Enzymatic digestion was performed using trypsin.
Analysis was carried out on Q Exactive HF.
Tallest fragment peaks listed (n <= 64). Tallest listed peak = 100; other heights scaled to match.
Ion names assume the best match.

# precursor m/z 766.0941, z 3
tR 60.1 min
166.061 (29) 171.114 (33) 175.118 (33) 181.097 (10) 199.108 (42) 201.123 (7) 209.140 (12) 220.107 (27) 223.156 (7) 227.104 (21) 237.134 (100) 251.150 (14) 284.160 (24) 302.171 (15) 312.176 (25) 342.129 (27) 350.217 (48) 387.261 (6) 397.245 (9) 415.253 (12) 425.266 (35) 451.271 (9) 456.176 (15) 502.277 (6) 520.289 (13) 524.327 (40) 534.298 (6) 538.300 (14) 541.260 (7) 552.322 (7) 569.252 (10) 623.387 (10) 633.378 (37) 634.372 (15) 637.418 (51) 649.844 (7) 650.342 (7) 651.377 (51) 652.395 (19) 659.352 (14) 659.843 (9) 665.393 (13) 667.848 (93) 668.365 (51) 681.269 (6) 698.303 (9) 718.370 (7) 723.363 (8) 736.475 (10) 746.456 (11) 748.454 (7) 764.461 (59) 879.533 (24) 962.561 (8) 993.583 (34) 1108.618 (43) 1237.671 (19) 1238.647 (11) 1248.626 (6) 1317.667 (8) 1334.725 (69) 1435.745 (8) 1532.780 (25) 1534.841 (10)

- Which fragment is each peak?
  - y1, 175.118
- y2, 312.176
- y3, 425.266
- y4, 524.327
- y5, 637.418
- y7, 879.533
- y8, 993.583
- y9, 1108.618
- y10, 1237.671
- y11, 1334.725
- y11 2+, 667.848
- y12, 1435.745
- y12 2+, 718.370
- y13, 1532.780
- b2, 237.134
- b3, 350.217
- b4, 451.271
- b5, 538.300
- b6, 651.377
- b7, 764.461
- b9, 962.561
- y6-H2O, 748.454
- y11-NH3, 1317.667
- y11-NH3 2+, 659.352
- b5-H2O, 520.289
- b6-H2O, 633.378
- b7-H2O, 746.456
- a2, 209.140
- a6, 623.387
- PT-CO internal, 171.114
- PT-H2O internal, 181.097
- PT internal, 199.108
- SL internal, 201.123
- HI-CO internal, 223.156
- HI internal, 251.150
- ITS-H2O internal, 284.160
- ITS internal, 302.171
- PED internal, 342.129
- ITSL internal, 415.253
- PEDNL internal, 569.252

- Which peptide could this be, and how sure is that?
    VHITSLLPTPEDNLEIVLHR | firm, 99%

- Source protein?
  Glycodelin (PAEP, P09466), residues 59 to 78.

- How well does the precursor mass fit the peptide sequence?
  Calculation gives m/z 766.0935, hence an error of +0.8 ppm.